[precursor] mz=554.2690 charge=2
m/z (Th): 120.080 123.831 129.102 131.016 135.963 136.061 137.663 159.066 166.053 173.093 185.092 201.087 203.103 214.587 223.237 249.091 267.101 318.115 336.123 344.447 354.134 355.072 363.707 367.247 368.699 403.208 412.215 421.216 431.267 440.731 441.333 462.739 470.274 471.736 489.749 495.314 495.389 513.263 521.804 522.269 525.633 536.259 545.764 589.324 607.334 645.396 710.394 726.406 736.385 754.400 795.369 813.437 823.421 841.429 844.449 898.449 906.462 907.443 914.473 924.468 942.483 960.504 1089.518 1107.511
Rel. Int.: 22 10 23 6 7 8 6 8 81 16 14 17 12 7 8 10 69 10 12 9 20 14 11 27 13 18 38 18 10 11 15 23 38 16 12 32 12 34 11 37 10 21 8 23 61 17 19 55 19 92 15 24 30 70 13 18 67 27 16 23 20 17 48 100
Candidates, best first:
  EAIRHFSTM[+15.9949] - 0.99
Mods: oxidation on M9
Monoisotopic mass: 1106.5179 Da
Taxon: Homo sapiens
Order taken from the database: I3-R4
Labelled peaks: 120.080 [imm(F)]; 166.053 [y(1)]; 173.093 [a(2)]; 201.087 [b(2)]; 203.103 [y(2)-64]; 249.091 [y(2)-18]; 267.101 [y(2)]; 336.123 [y(3)-18]; 354.134 [y(3)]; 368.699 [b(6)-18(2+)]; 412.215 [b(7)-18(2+)]; 421.216 [b(7)(2+)]; 462.739 [b(8)-18(2+)]; 470.274 [b(4)]; 471.736 [b(8)(2+)]; 489.749 [y(8)(2+)]; 522.269 [precursor-64(2+)]; 545.764 [precursor-17(2+)]; 589.324 [b(5)-18]; 607.334 [b(5)]; 726.406 [a(6)]; 736.385 [b(6)-18]; 754.400 [b(6)]; 813.437 [a(7)]; 823.421 [b(7)-18]; 841.429 [b(7)]; 907.443 [y(7)]; 924.468 [b(8)-18]; 942.483 [b(8)]

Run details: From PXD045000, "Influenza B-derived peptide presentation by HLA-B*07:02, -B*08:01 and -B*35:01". The sample comes from Homo sapiens. No protease digestion was performed before the peptides were measured. Acquisition instrument: Q Exactive.